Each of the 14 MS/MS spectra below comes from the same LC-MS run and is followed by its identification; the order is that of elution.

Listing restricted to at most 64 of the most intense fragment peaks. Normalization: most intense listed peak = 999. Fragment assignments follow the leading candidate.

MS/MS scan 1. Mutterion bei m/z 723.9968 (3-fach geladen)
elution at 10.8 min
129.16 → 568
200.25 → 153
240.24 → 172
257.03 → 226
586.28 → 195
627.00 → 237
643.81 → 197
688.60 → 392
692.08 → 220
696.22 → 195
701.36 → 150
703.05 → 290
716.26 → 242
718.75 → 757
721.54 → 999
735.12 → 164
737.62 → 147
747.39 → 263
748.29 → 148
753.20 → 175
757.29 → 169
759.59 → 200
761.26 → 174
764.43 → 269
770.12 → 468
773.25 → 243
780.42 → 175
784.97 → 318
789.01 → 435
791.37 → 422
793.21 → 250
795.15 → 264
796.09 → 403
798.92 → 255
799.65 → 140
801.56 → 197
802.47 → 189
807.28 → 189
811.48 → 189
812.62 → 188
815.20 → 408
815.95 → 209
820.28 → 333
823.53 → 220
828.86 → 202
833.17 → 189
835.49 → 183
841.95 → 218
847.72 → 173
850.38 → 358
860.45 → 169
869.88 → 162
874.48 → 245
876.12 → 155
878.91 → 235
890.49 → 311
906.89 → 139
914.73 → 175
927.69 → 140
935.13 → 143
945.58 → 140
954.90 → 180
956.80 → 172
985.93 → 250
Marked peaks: 129.16 = y1-H2O | 200.25 = b2 | 586.28 = b5 | 716.26 = b13++ | 780.42 = b14++ | 793.21 = y14++ | 985.93 = y17++
Candidate peptides:
1) AKEQEKAGQETAC[Carbamidomethyl]QDTM[Oxidation]TK: 85%
Calculated mass: 2168.9678 Da; Precursor error: +0.4 ppm; Matched intensity: 11%; Cleavages seen: 4 of 18; Species: Methylorubrum extorquens; Order not shown by the fragments: A1-K2, E3-E5, K6-C13, D15-K19

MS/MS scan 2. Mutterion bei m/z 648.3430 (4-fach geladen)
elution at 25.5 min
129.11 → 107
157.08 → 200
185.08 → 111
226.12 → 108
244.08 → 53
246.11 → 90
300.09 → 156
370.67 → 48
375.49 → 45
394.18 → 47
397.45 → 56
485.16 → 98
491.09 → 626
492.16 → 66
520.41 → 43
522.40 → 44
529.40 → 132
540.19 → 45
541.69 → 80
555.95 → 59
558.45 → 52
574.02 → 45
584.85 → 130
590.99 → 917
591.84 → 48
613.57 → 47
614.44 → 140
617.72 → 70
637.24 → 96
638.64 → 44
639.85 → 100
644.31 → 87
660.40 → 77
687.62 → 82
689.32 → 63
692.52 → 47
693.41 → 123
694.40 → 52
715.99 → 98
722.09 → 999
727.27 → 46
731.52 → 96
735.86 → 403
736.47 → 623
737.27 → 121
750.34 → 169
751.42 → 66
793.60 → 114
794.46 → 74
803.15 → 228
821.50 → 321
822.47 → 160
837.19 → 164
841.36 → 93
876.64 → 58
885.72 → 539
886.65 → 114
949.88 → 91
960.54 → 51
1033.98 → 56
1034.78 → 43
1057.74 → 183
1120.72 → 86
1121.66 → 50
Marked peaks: 157.08 = a2 or y1-H2O | 185.08 = b2 | 246.11 = y2 | 300.09 = b3 | 491.09 = y14+++ | 529.40 = y10++ or y15+++ | 558.45 = y16+++ | 590.99 = y17+++ | 614.44 = y18+++ | 660.40 = y6 | 687.62 = y13++ | 693.41 = b7 | 694.40 = b7 isotope | 722.09 = y22+++ | 731.52 = y7 | 735.86 = y14++ | 750.34 = b8 | 751.42 = b8 isotope | 793.60 = y15++ | 821.50 = b9 | 822.47 = b9 isotope | 837.19 = y16++ | 841.36 = y8-H2O | 885.72 = y17++ | 949.88 = y19++ | 960.54 = y9 | 1057.74 = y10 | 1120.72 = b12 | 1121.66 = b12 isotope
Candidate peptides:
1) ALDKPPAGAPSDPSTKPTKAGVEEAR: 99%
Calculated mass: 2589.3398 Da; Precursor error: +1.2 ppm; Matched intensity: 67%; Cleavages seen: 15 of 25; Order not shown by the fragments: A1-L2, P5-A7, S14-K16, T18-K19, G21-E24, A25-R26

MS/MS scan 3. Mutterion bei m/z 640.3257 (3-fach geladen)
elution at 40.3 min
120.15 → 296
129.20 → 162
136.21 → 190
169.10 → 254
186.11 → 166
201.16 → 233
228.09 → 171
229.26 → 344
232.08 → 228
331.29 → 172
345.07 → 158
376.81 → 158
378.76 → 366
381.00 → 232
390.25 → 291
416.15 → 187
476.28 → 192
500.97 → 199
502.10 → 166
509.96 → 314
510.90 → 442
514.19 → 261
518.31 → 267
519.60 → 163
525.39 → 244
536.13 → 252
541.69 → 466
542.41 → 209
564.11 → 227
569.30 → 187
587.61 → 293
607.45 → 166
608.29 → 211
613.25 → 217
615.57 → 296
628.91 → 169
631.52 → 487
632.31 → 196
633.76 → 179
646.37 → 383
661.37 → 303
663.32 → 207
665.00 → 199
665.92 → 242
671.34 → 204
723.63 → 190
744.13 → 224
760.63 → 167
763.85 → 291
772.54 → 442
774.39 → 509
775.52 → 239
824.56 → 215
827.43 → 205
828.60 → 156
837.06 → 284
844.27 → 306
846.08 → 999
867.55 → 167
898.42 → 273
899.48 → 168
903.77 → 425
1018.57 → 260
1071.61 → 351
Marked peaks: 120.15 = Imm-F | 201.16 = a2 | 229.26 = b2 | 390.25 = y4 | 518.31 = y5 | 646.37 = y6 | 665.00 = y12++ | 744.13 = y14++ | 772.54 = y15++ | 774.39 = y7 | 775.52 = y7 isotope | 846.08 = y16++ | 903.77 = y17++ | 1071.61 = y10
Candidate peptides:
1) IDFGGTKEPSIQQQGASR: 99%
Calculated mass: 1917.9545 Da; Precursor error: +0.4 ppm; Matched intensity: 31%; Cleavages seen: 10 of 17; Species: Methylorubrum extorquens; Order not shown by the fragments: G5-T6, K7-E8, P9-I11, G15-R18

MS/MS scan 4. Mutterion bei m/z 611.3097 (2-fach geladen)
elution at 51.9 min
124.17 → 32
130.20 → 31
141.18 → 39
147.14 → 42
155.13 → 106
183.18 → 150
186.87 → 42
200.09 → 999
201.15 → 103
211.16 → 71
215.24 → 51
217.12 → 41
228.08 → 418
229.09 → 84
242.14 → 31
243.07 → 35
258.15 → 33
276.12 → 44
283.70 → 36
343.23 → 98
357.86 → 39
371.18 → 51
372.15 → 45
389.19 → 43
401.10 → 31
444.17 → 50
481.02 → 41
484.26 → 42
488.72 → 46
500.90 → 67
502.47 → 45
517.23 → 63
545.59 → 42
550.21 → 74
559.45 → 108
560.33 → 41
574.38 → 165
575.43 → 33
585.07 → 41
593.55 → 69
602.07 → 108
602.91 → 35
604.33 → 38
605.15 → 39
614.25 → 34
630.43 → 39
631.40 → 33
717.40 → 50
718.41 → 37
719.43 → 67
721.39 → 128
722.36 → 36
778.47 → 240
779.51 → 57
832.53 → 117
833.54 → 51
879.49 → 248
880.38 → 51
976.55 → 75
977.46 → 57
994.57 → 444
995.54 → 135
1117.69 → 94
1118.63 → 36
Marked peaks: 130.20 = y1-NH3 | 147.14 = y1 | 200.09 = a2 | 211.16 = b2-NH3 | 228.08 = b2 | 258.15 = y2-H2O | 276.12 = y2 | 343.23 = b3 | 371.18 = y3-H2O | 389.19 = y3 | 444.17 = b4 | 484.26 = b5-NH3 | 517.23 = y5 | 574.38 = y6 | 575.43 = y6 isotope | 602.07 = parent-H2O++ | 721.39 = y7 | 722.36 = y7 isotope | 778.47 = y8 | 779.51 = y8 isotope | 879.49 = y9 | 880.38 = y9 isotope | 976.55 = y10-H2O | 994.57 = y10 | 995.54 = y10 isotope
Candidate peptides:
1) NLDTGFGGALEK: 99%
Calculated mass: 1220.6037 Da; Precursor error: +0.9 ppm; Matched intensity: 63%; Cleavages seen: 9 of 11; Order not shown by the fragments: N1-L2, G8-A9

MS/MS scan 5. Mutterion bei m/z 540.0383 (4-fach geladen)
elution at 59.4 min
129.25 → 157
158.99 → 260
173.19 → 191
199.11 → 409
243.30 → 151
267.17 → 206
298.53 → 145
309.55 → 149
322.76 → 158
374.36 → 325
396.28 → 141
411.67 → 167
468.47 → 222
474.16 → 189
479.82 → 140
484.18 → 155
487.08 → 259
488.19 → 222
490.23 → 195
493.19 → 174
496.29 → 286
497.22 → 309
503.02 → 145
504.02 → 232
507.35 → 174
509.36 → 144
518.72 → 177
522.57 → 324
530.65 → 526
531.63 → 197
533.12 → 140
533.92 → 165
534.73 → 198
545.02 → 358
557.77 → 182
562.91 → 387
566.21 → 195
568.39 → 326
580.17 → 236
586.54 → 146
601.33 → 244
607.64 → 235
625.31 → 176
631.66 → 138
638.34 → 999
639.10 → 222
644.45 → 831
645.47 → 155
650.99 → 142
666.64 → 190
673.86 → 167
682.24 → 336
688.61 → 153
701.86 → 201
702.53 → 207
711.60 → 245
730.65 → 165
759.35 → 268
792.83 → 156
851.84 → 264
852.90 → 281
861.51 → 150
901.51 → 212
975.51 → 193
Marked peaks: 158.99 = Imm-W | 199.11 = a2 | 374.36 = y6++ | 545.02 = y9++ | 568.39 = y14+++ | 601.33 = y5-NH3 or y15+++ | 644.45 = y16+++ | 682.24 = y17+++ | 701.86 = y12++ | 759.35 = y13++ | 851.84 = y14++ | 901.51 = y15++ | 975.51 = y8
Candidate peptides:
1) IIEVWNKADLLDEGERTR: 99%
Calculated mass: 2156.1226 Da; Precursor error: +0.7 ppm; Matched intensity: 28%; Cleavages seen: 9 of 17; Species: Methylorubrum extorquens; Order not shown by the fragments: K7-D9, L11-D12, E13-R18

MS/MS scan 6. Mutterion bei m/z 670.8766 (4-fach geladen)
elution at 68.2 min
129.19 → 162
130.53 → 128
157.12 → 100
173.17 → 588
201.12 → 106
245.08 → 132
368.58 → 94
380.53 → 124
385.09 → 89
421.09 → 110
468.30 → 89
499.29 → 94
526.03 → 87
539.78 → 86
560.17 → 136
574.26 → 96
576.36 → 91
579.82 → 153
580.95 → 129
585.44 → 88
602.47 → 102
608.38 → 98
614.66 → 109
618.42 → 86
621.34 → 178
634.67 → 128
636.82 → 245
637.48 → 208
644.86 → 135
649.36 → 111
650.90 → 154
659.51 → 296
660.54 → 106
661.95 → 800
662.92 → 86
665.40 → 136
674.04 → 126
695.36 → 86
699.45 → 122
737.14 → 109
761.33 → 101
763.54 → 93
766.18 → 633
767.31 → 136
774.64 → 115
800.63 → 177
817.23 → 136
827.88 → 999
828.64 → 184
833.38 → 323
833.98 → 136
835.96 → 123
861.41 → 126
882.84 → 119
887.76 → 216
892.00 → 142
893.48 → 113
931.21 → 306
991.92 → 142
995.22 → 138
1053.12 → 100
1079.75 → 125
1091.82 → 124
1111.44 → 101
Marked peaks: 173.17 = a2 | 201.12 = b2 | 499.29 = y5 | 699.45 = y7 | 766.18 = y21+++ | 827.88 = y23+++ | 833.38 = y15++ | 882.84 = y16++ | 931.21 = y17++ | 991.92 = b18++ | 995.22 = y18++ | 1091.82 = b20++
Candidate peptides:
1) SIALHGIKPVIDRVYGFDEAPAALK: 99%
Calculated mass: 2679.4748 Da; Precursor error: +0.9 ppm; Matched intensity: 34%; Cleavages seen: 8 of 24; Order not shown by the fragments: S1-I2, A3-L4, H5-I7, I11-D18, E19-A20, P21-K25

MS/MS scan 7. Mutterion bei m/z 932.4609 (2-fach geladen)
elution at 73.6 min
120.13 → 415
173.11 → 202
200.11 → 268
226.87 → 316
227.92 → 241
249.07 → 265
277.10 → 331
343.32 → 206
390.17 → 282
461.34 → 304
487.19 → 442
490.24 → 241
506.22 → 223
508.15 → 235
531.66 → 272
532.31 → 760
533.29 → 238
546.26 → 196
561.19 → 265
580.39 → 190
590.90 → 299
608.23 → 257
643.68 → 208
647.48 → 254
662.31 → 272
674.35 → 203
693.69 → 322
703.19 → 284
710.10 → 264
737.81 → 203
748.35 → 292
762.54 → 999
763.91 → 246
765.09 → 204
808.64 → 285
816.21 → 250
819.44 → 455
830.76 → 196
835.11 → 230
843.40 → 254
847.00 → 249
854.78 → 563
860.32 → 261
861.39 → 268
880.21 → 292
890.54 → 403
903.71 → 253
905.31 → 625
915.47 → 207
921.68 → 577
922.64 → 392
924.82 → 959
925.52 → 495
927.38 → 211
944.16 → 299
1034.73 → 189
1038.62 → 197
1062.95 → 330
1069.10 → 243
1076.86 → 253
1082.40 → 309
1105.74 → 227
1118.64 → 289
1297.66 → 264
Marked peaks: 249.07 = a2 | 277.10 = b2 | 390.17 = b3 | 461.34 = b4 | 532.31 = y4 | 533.29 = y4 isotope | 674.35 = a7 | 737.81 = y14++ | 843.40 = y7-H2O | 861.39 = y7
Candidate peptides:
1) FELAVAASDVEAEPPYR: 90%
Calculated mass: 1862.9050 Da; Precursor error: +1.2 ppm; Matched intensity: 15%; Cleavages seen: 5 of 16; Order not shown by the fragments: F1-E2, V5-V10, E11-E13, P14-R17

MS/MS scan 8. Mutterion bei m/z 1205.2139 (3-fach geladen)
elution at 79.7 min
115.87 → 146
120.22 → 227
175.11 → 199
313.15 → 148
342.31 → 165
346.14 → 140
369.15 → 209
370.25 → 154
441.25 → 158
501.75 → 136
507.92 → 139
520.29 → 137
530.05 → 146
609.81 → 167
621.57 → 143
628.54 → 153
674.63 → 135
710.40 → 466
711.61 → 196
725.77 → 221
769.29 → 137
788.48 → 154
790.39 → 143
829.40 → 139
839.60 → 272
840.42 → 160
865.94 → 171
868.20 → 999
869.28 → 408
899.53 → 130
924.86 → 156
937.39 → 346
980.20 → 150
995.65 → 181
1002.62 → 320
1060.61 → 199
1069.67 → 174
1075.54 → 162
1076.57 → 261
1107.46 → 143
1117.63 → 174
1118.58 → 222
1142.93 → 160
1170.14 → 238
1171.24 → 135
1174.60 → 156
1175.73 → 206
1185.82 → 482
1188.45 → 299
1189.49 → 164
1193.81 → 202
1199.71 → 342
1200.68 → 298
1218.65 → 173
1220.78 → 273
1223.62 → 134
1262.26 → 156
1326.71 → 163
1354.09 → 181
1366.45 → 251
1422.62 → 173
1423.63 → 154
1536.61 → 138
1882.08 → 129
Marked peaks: 120.22 = Imm-F | 175.11 = y1 | 369.15 = y3 | 501.75 = y9++ | 609.81 = y11++ | 710.40 = y7 | 769.29 = b14++ or y14++ | 788.48 = b7 | 839.60 = y8 | 840.42 = y8 isotope | 868.20 = y16++ | 924.86 = y17++ | 980.20 = b18-H2O++ or y18-H2O++ | 1002.62 = y9 | 1075.54 = b10-H2O or y29+++ | 1117.63 = y10 | 1218.65 = y11 | 1422.62 = y13 | 1423.63 = y13 isotope | 1536.61 = y14 or b14
Candidate peptides:
1) FGADPYHTGFQLDSTELPTNGFTDYEGGNLGHR: 90%
Calculated mass: 3612.6182 Da; Precursor error: +0.5 ppm; Matched intensity: 35%; Cleavages seen: 11 of 32; Species: Methylorubrum extorquens; Order not shown by the fragments: F1-H7, T8-E16, P18-N20, G21-F22, G27-L30, G31-H32

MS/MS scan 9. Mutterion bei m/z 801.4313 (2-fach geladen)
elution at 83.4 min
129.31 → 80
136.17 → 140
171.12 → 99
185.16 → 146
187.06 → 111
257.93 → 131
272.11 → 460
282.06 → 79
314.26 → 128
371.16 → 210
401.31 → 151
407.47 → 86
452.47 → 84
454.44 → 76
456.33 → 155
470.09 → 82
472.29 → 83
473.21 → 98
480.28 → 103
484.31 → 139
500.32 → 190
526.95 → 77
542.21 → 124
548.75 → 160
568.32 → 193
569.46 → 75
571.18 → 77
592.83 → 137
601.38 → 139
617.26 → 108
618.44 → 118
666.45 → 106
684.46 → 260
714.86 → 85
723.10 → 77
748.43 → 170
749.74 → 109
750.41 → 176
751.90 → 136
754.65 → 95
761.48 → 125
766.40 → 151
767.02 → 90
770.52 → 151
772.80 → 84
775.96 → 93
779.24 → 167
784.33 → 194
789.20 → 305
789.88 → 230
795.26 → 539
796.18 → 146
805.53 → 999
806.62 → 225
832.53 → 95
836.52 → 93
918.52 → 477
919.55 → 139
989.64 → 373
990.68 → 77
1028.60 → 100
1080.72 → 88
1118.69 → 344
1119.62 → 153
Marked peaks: 185.16 = b2 | 272.11 = y2 | 314.26 = b3 | 371.16 = b4 | 401.31 = y3 | 456.33 = a5 | 484.31 = b5 | 500.32 = y4 | 601.38 = y5 | 666.45 = b7-H2O | 684.46 = b7 | 748.43 = y6 | 805.53 = y7 | 806.62 = y7 isotope | 836.52 = b9-H2O | 918.52 = y8 | 919.55 = y8 isotope | 989.64 = y9 | 990.68 = y9 isotope | 1118.69 = y10 | 1119.62 = y10 isotope
Candidate peptides:
1) LAEGLEALGFTVEPR: 99%
Calculated mass: 1600.8461 Da; Precursor error: +1.2 ppm; Matched intensity: 48%; Cleavages seen: 12 of 14; Species: Methylorubrum extorquens; Order not shown by the fragments: L1-A2, P14-R15

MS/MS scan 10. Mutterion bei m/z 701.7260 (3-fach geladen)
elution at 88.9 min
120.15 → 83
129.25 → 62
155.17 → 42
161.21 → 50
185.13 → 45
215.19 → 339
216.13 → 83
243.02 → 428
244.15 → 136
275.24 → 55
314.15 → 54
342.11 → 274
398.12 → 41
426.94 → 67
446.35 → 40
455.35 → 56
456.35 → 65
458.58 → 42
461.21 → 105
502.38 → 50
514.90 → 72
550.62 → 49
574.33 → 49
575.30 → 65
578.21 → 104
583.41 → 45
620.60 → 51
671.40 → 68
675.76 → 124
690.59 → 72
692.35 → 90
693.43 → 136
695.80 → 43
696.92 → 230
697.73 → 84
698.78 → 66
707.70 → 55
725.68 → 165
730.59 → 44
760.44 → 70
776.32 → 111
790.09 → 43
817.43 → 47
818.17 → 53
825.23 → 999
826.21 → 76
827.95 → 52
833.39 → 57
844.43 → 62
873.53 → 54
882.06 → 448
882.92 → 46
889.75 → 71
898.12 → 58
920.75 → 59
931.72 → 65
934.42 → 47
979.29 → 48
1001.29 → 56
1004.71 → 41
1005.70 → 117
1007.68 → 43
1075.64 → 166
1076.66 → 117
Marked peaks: 120.15 = Imm-F | 215.19 = a2 | 243.02 = b2 | 275.24 = y2 | 314.15 = a3 | 342.11 = b3 | 455.35 = b4 | 514.90 = b9++ | 574.33 = y5 | 671.40 = y6-H2O | 776.32 = y7 or y14++ | 825.23 = y15++ | 1075.64 = y10 | 1076.66 = y10 isotope
Candidate peptides:
1) LEVLPSFELADLSDVSIKK: 99%
Calculated mass: 2102.1511 Da; Precursor error: +2.4 ppm; Matched intensity: 43%; Cleavages seen: 6 of 18; Species: Methylorubrum extorquens; Order not shown by the fragments: L1-E2, P5-L9, A10-D14, V15-I17

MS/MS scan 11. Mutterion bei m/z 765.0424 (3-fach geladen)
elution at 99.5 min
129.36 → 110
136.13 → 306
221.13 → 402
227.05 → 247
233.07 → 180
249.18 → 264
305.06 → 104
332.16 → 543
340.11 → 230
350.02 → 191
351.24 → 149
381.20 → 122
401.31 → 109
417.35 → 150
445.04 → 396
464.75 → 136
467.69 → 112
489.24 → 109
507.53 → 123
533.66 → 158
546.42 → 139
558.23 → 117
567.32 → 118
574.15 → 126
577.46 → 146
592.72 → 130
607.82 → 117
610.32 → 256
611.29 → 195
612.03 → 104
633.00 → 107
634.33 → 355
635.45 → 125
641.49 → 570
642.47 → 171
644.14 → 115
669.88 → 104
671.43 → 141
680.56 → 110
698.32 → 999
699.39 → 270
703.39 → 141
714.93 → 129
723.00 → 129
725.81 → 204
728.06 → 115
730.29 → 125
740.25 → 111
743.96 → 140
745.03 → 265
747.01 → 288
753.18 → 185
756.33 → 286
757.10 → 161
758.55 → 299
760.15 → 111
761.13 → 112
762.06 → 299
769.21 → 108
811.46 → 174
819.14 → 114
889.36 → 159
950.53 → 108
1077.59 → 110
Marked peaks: 136.13 = Imm-Y | 221.13 = a2 | 249.18 = b2 | 332.16 = b3-H2O | 381.20 = y3 | 567.32 = b10++ | 641.49 = y5 | 642.47 = y5 isotope | 671.43 = b6-H2O | 698.32 = y6 | 699.39 = y6 isotope | 811.46 = y7
Candidate peptides:
1) TFTLPELPYAYDALGPYM[Oxidation]SK: 90%
Calculated mass: 2292.1024 Da; Precursor error: +1.3 ppm; Matched intensity: 33%; Cleavages seen: 6 of 19; Species: Methylorubrum extorquens; Order not shown by the fragments: T1-F2, T3-A10, Y11-A13, P16-Y17, M18-K20

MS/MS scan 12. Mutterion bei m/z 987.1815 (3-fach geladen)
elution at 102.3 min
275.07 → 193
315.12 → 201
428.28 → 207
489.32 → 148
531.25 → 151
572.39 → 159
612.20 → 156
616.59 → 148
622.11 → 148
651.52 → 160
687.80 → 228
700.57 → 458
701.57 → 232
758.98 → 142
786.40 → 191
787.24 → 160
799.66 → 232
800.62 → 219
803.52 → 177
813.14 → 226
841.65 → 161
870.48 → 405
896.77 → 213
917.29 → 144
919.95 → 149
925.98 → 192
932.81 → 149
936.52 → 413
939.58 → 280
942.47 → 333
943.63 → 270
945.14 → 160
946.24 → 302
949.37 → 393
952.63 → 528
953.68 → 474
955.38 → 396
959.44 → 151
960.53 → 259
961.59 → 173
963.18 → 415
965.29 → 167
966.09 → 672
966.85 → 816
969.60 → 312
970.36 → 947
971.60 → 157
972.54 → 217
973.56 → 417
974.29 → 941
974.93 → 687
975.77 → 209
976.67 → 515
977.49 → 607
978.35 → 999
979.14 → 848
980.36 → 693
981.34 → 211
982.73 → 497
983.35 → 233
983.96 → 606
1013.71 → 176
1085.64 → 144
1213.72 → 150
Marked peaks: 275.07 = y3 | 315.12 = b3 | 428.28 = b4 | 572.39 = y6 | 700.57 = y8 | 701.57 = y8 isotope | 786.40 = b7-NH3 | 799.66 = y9 | 803.52 = b7 | 841.65 = y20-H2O++ | 870.48 = y10 | 936.52 = y22++ | 1013.71 = y24++ | 1085.64 = y12 | 1213.72 = y14
Candidate peptides:
1) AENLFEVMGPATVVSGGSGANTAVGAALLGAK: 90%
Calculated mass: 2958.5121 Da; Precursor error: +3.6 ppm; Matched intensity: 17%; Cleavages seen: 12 of 31; Species: Methylorubrum extorquens; Order not shown by the fragments: A1-N3, F5-V7, G9-P10, A11-S18, G19-A20, N21-T22, G25-A26, A27-L29, G30-K32

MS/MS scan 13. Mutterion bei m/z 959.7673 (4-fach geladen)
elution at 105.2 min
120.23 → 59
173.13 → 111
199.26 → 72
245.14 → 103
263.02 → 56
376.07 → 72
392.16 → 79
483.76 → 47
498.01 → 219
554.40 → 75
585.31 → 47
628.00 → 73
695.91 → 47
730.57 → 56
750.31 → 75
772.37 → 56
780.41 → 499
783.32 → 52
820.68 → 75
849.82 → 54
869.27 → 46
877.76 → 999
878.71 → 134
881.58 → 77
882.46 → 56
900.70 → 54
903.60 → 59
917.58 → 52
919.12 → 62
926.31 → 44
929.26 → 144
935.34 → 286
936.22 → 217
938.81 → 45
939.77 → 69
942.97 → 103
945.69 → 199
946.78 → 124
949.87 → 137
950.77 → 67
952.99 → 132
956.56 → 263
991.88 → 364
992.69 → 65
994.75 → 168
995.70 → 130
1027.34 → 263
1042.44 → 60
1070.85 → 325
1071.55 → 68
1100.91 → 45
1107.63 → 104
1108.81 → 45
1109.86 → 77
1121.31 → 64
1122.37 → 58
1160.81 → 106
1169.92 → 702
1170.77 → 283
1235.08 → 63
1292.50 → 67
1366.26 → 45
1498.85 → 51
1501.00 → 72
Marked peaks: 120.23 = Imm-F | 173.13 = a2 | 498.01 = b9++ | 554.40 = b10++ | 628.00 = b11++ | 780.41 = y21+++ | 877.76 = y15++ | 881.58 = b8 | 900.70 = y7 | 919.12 = b17-H2O++ | 935.34 = y16++ | 991.88 = y17++ | 994.75 = b9 | 995.70 = b9 isotope | 1027.34 = y18++ | 1070.85 = y19++ | 1107.63 = b10 | 1108.81 = b10 isotope | 1121.31 = y20++ | 1160.81 = y21-H2O++ | 1169.92 = y21++ | 1498.85 = b13
Candidate peptides:
1) TVAQRPEVILFDEPTSALDPISTGRIEELIEQLR: 90%
Calculated mass: 3835.0367 Da; Precursor error: +0.9 ppm; Matched intensity: 57%; Cleavages seen: 12 of 33; Species: Methylorubrum extorquens; Order not shown by the fragments: T1-V8, D12-E13, P20-E27, E28-R34

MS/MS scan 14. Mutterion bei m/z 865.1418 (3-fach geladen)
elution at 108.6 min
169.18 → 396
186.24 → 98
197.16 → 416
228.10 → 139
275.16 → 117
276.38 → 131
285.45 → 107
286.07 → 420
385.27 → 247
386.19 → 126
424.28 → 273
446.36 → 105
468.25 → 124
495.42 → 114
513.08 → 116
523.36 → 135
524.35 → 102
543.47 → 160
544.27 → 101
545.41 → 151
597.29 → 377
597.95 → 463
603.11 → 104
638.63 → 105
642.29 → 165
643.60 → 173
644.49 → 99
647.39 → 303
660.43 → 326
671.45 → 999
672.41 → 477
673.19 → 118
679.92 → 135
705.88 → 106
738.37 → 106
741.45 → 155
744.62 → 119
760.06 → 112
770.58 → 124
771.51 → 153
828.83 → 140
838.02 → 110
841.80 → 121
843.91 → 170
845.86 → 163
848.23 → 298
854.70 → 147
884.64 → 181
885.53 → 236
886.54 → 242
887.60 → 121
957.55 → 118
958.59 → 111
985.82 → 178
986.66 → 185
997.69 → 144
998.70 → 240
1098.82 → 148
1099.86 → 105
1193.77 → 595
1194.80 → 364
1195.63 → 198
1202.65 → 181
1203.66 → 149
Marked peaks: 186.24 = y2-H2O | 275.16 = y3 | 286.07 = b3 | 385.27 = b4 | 495.42 = b5-H2O | 597.29 = y12++ | 660.43 = b6 | 671.45 = y7 | 672.41 = y7 isotope | 744.62 = y16-H2O++ | 770.58 = y8 | 884.64 = y9 | 957.55 = b9 | 997.69 = y10 | 1193.77 = y12 | 1194.80 = y12 isotope | 1202.65 = b12 | 1203.66 = b12 isotope
Candidate peptides:
1) DGLVQFPTVMGGVVPVINVPGIEAGK: 90%
Calculated mass: 2592.3985 Da; Precursor error: +1.9 ppm; Matched intensity: 40%; Cleavages seen: 11 of 25; Species: Methylorubrum extorquens; Order not shown by the fragments: D1-L3, Q5-F6, P7-V9, M10-G12, P15-V16, P20-E23, A24-K26

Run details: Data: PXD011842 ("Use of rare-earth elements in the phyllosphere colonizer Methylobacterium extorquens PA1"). The biological material was derived from Methylorubrum extorquens PA1. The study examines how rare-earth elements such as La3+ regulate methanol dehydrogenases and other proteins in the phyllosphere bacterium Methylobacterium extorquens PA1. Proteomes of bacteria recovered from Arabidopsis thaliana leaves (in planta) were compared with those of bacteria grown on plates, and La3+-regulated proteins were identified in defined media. Sample conditions: strain: PA1; material: bacterial cells; setting: in planta (Arabidopsis thaliana phyllosphere). The proteins underwent trypsin digestion. Run on Orbitrap Fusion, fragmented with HCD. Low-resolution MS/MS; allow 0.5 m/z on fragment masses.